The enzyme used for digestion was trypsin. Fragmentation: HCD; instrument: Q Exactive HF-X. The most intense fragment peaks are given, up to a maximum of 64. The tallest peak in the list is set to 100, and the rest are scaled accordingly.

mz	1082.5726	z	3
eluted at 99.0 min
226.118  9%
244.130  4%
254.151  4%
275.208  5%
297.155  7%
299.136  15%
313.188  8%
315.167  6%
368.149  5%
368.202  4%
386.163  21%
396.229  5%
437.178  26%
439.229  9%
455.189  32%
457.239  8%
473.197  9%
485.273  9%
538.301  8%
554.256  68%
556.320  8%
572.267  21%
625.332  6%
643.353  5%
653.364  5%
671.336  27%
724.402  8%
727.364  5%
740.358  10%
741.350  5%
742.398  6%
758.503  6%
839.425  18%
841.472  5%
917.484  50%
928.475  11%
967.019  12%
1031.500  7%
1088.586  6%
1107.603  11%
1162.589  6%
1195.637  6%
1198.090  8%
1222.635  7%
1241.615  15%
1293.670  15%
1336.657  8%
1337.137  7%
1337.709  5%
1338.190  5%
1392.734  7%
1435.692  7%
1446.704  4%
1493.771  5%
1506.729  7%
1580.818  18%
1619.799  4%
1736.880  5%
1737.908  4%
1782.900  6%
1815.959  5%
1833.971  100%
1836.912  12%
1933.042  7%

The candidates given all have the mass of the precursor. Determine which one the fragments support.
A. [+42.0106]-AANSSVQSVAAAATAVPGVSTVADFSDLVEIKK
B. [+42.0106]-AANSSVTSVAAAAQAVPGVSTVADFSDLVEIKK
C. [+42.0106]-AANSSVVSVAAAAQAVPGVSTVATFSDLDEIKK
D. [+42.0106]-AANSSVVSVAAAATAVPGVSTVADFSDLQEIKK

D. Ion matches (b and y): 6 for A, 6 for B, 10 for C and 19 for D.

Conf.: near certain
Explained peaks: 1833.971 [y17]; 554.256 [b6-H2O]; 917.484 [y17(2+)]; 455.189 [b5-H2O]; 671.336 [b7]; 386.163 [b4]; 572.267 [b6]; 839.425 [b9-H2O]; 1580.818 [y14]; 299.136 [b3]; 1293.670 [y11]; 967.019 [y18(2+)]; 1836.912 [b21-NH3]; 928.475 [b10]; 1107.603 [y9]; 740.358 [b8-H2O]; 226.118 [internal AAT-H2O]; 473.197 [b5]; 313.188 [internal VAAA]; 1222.635 [y10]; 1392.734 [y12]; 1933.042 [y18]; 1088.586 [y21(2+)]; 315.167 [internal AAAT]; 1493.771 [y13]; 1337.709 [y27(2+)]; 741.350 [b8-NH3]; 1815.959 [y17-H2O]; 275.208 [y2]; 244.130 [internal AAT]; 254.151 [internal VPG]